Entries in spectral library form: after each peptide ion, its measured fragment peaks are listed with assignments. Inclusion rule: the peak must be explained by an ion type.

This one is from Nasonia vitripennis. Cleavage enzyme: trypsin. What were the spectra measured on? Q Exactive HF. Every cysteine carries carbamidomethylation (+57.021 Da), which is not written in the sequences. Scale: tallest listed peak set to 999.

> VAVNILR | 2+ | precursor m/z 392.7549
    72.081(361) = imm. V
    86.097(999) = imm. L/I
    143.118(142) = a2
    171.113(138) = b2
    175.119(228) = y1
    288.202(57) = y2
    401.287(75) = y3
    515.329(86) = y4
    614.399(97) = y5
    685.434(37) = y6
Confidence: 99%

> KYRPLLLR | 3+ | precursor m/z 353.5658
    84.081(759) = imm. K-NH3
    86.097(451) = imm. L/I
    112.087(26) = imm. R-NH3
    136.075(292) = imm. Y
    158.092(35) = y1-NH3
    175.119(194) = y1
    288.202(96) = y2
    320.171(41) = internal YR
    347.889(260) = p-NH3³⁺
    384.264(71) = y6²⁺
    401.285(52) = y3
    465.797(999) = y7²⁺
    611.423(126) = y5
Confidence: 99%

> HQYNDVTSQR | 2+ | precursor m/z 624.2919
    110.071(999) = imm. H
    175.118(151) = y1
    248.113(66) = b2-H2O
    249.097(324) = b2-NH3
    266.124(542) = b2
    411.171(43) = b3-H2O
    491.253(147) = y4
    546.756(120) = y9-H2O²⁺
    590.328(287) = y5
    615.283(73) = p-H2O²⁺
    658.262(60) = b5
    705.344(48) = y6
    819.392(192) = y7
    982.456(929) = y8
    1093.486(121) = y9-NH3
    1110.514(316) = y9
Confidence: 99%